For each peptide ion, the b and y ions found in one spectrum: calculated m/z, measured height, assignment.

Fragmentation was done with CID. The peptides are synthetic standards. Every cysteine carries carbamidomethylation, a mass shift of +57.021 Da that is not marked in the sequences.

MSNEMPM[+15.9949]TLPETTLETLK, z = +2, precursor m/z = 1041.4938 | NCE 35
333.123[1%] [b3];
361.245[1%] [y3];
462.165[6%] [b4];
490.287[1%] [y4];
516.285[1%] [y9^2];
593.206[16%] [b5];
603.371[1%] [y5];
623.350[1%] [y11^2];
690.259[1%] [b6];
704.419[3%] [y6];
745.395[24%] [y13^2];
805.467[4%] [y7];
810.915[6%] [y14^2];
837.294[2%] [b7];
875.436[1%] [y15^2];
932.458[4%] [y16^2];
934.509[1%] [y8];
938.342[3%] [b8];
1031.562[84%] [y9];
1051.426[7%] [b9];
1144.646[11%] [y10];
1245.694[6%] [y11];
1277.521[1%] [b11];
1378.569[1%] [b12];
1392.729[2%] [y12];
1479.616[1%] [b13];
1489.782[100%] [y13];
1592.700[1%] [b14];
1620.822[6%] [y14];
1721.743[2%] [b15];
1749.865[1%] [y15];
1822.791[1%] [b16];
1935.875[1%] [b17];
1950.940[1%] [y17]

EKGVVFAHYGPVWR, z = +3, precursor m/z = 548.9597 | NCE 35
158.087[1%] [b3^2];
175.119[1%] [y1];
181.103[1%] [y2^2];
257.155[1%] [b5^2];
258.145[2%] [b2];
279.163[3%] [y4^2];
315.166[1%] [b3];
361.198[1%] [y2];
366.208[1%] [b7^2];
389.206[5%] [y6^2];
414.235[2%] [b4];
434.737[6%] [b8^2];
457.735[13%] [y7^2];
460.267[2%] [y3];
493.254[20%] [y8^2];
513.303[4%] [b5];
516.269[12%] [b9^2];
544.780[2%] [b10^2];
557.319[7%] [y4];
566.788[33%] [y9^2];
593.306[1%] [b11^2];
614.341[17%] [y5];
616.322[51%] [y10^2];
660.372[45%] [b6];
665.856[4%] [y11^2];
694.367[100%] [y12^2];
731.409[4%] [b7];
735.880[1%] [b13^2];
758.415[3%] [y13^2];
777.404[14%] [y6];
868.468[2%] [b8];
914.463[1%] [y7];
985.500[1%] [y8];
1088.552[1%] [b10];
1231.637[1%] [y10];
1387.727[1%] [y12]

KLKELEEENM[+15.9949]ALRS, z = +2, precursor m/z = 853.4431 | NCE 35
242.186[1%] [b2];
262.151[4%] [y2];
370.281[8%] [b3];
375.235[4%] [y3];
446.272[10%] [y4];
483.221[2%] [y8^2];
499.324[4%] [b4];
500.271[2%] [b8^2];
557.293[1%] [b9^2];
593.308[7%] [y5];
604.285[1%] [y10^2];
612.408[11%] [b5];
666.329[1%] [b11^2];
707.350[22%] [y6];
722.871[2%] [b12^2];
732.854[72%] [y12^2];
741.451[27%] [b6];
789.396[55%] [y13^2];
800.922[100%] [b13^2];
836.393[33%] [y7];
870.493[15%] [b7];
965.436[38%] [y8];
999.536[20%] [b8];
1094.478[35%] [y9];
1113.579[6%] [b9];
1207.562[40%] [y10];
1260.614[4%] [b10];
1331.651[4%] [b11];
1336.605[34%] [y11];
1444.735[10%] [b12];
1464.700[8%] [y12];
1577.784[3%] [y13]

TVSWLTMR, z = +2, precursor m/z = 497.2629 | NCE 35
175.119[1%] [y1];
201.123[20%] [b2];
288.155[3%] [b3];
306.159[3%] [y2];
353.689[1%] [y5^2];
397.205[6%] [y6^2];
407.207[10%] [y3];
446.739[1%] [y7^2];
474.235[2%] [b4];
520.291[11%] [y4];
587.319[3%] [b5];
688.366[1%] [b6];
706.370[8%] [y5];
793.403[100%] [y6];
819.407[1%] [b7];
892.471[1%] [y7]

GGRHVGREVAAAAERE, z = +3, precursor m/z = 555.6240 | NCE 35
204.609[1%] [b4^2];
217.106[1%] [y3^2];
254.143[2%] [b5^2];
271.151[11%] [b3];
282.654[1%] [b6^2];
288.143[2%] [y5^2];
304.162[17%] [y2];
359.180[1%] [y7^2];
360.704[22%] [b7^2];
408.210[8%] [b4];
425.226[18%] [b8^2];
433.204[6%] [y3];
473.235[5%] [y9^2];
474.760[8%] [b9^2];
504.241[17%] [y4];
507.279[86%] [b5];
510.278[15%] [b10^2];
545.797[6%] [b11^2];
551.286[1%] [y10^2];
564.300[3%] [b6];
575.278[22%] [y5];
579.797[15%] [y11^2];
581.315[37%] [b12^2];
616.834[37%] [b13^2];
629.331[21%] [y12^2];
646.315[34%] [y6];
681.355[100%] [b14^2];
697.860[41%] [y13^2];
717.353[33%] [y7];
720.401[2%] [b7];
759.406[8%] [b15^2];
804.422[1%] [y15^2];
816.421[17%] [y8];
849.444[1%] [b8];
945.464[12%] [y9];
948.512[1%] [b9];
1090.586[1%] [b11]

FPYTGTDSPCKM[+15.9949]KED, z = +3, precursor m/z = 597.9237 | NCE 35
245.128[7%] [b2];
263.087[1%] [y2];
391.182[3%] [y3];
408.192[4%] [b3];
413.675[2%] [y6^2];
462.202[6%] [y7^2];
505.718[66%] [y8^2];
509.239[6%] [b4];
538.218[10%] [y4];
563.231[4%] [y9^2];
566.261[15%] [b5];
613.755[1%] [y10^2];
642.266[26%] [y11^2];
666.313[3%] [y5];
667.309[1%] [b6];
692.790[40%] [y12^2];
701.294[1%] [b12^2];
765.342[19%] [b13^2];
774.321[100%] [y13^2];
782.336[24%] [b7];
822.848[37%] [y14^2];
826.343[1%] [y6];
829.863[5%] [b14^2];
869.368[2%] [b8];
923.396[2%] [y7];
966.420[1%] [b9];
1010.428[4%] [y8];
1125.455[1%] [y9];
1126.451[1%] [b10];
1226.503[1%] [y10];
1254.546[1%] [b11]

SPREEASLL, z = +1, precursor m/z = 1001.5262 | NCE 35
332.218[1%] [y3];
341.193[8%] [b3];
470.236[14%] [b4];
532.298[1%] [y5];
599.278[53%] [b5];
661.340[1%] [y6];
670.315[9%] [b6];
757.348[16%] [b7];
817.441[100%] [y7];
870.432[46%] [b8];
914.494[10%] [y8]

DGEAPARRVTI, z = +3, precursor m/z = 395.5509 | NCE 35
132.102[1%] [y1];
173.056[5%] [b2];
233.150[1%] [y2];
244.663[1%] [y4^2];
302.098[5%] [b3];
322.714[1%] [y5^2];
332.218[1%] [y3];
349.167[1%] [b7^2];
358.232[2%] [y6^2];
373.135[1%] [b4];
406.759[53%] [y7^2];
427.217[1%] [b8^2];
442.277[100%] [y8^2];
470.188[1%] [b5];
476.752[1%] [b9^2];
488.319[1%] [y4];
506.799[25%] [y9^2];
527.275[1%] [b10^2];
535.309[4%] [y10^2];
541.225[2%] [b6];
644.420[1%] [y5]

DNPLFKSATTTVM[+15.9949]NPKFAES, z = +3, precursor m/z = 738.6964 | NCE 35
230.077[1%] [b2];
235.092[1%] [y2];
291.150[1%] [y5^2];
306.130[1%] [y3];
327.130[1%] [b3];
358.192[1%] [b6^2];
437.227[1%] [b8^2];
440.214[2%] [b4];
453.198[3%] [y4];
470.216[2%] [y8^2];
519.750[2%] [y9^2];
538.275[2%] [b10^2];
570.274[4%] [y10^2];
581.293[3%] [y5];
587.282[3%] [b5];
588.798[3%] [b11^2];
620.798[6%] [y11^2];
638.333[5%] [b12^2];
671.321[5%] [y12^2];
678.346[7%] [y6];
706.840[5%] [y13^2];
711.850[16%] [b13^2];
715.377[6%] [b6];
792.389[5%] [y7];
802.409[2%] [b7];
814.403[2%] [y15^2];
817.398[4%] [b15^2];
873.446[4%] [b8];
881.446[8%] [b16^2];
887.938[2%] [y16^2];
939.424[8%] [y8];
944.480[2%] [y17^2];
954.980[19%] [b17^2];
974.494[3%] [b9];
990.498[49%] [b18^2];
993.006[8%] [y18^2];
1038.492[2%] [y9];
1055.020[100%] [b19^2];
1075.542[2%] [b10];
1139.540[1%] [y10];
1176.589[1%] [b11];
1240.588[1%] [y11];
1275.658[2%] [b12];
1341.635[1%] [y12];
1412.673[1%] [y13];
1422.693[1%] [b13];
1536.736[1%] [b14]

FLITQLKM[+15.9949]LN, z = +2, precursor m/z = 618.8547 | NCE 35
246.145[12%] [y2];
261.160[56%] [b2];
374.244[27%] [b3];
381.713[2%] [y6^2];
393.180[9%] [y3];
422.768[3%] [b7^2];
432.236[3%] [y7^2];
475.292[18%] [b4];
488.778[26%] [y8^2];
496.286[65%] [b8^2];
521.275[87%] [y4];
545.320[3%] [y9^2];
552.828[100%] [b9^2];
603.350[32%] [b5];
634.359[55%] [y5];
716.434[44%] [b6];
762.418[27%] [y6];
844.529[22%] [b7];
863.466[80%] [y7];
976.550[42%] [y8];
991.565[42%] [b8];
1089.634[1%] [y9];
1104.649[60%] [b9]

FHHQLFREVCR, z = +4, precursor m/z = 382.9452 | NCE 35
141.403[1%] [b3^3];
168.078[1%] [y2^2];
175.119[1%] [y1];
184.089[1%] [b4^3];
211.600[5%] [b3^2];
217.613[1%] [y3^2];
221.784[1%] [b5^3];
240.459[1%] [y5^3];
275.630[8%] [b4^2];
282.134[1%] [y4^2];
285.135[8%] [b2];
289.482[1%] [y6^3];
322.840[1%] [b7^3];
327.176[1%] [y7^3];
332.172[5%] [b5^2];
335.150[4%] [y2];
360.185[6%] [y5^2];
365.854[2%] [b8^3];
369.862[9%] [y8^3];
398.877[1%] [b9^3];
415.549[12%] [y9^3];
422.194[12%] [b3];
433.719[28%] [y6^2];
434.218[17%] [y3];
452.221[1%] [b10^3];
461.235[100%] [y10^3];
483.756[1%] [b7^2];
490.261[27%] [y7^2];
548.278[1%] [b8^2];
550.252[2%] [b4];
554.290[20%] [y8^2];
563.261[1%] [y4];
597.812[1%] [b9^2];
622.819[7%] [y9^2];
663.336[1%] [b5];
677.827[1%] [b10^2];
691.349[1%] [y10^2];
810.405[1%] [b6];
979.514[1%] [y7]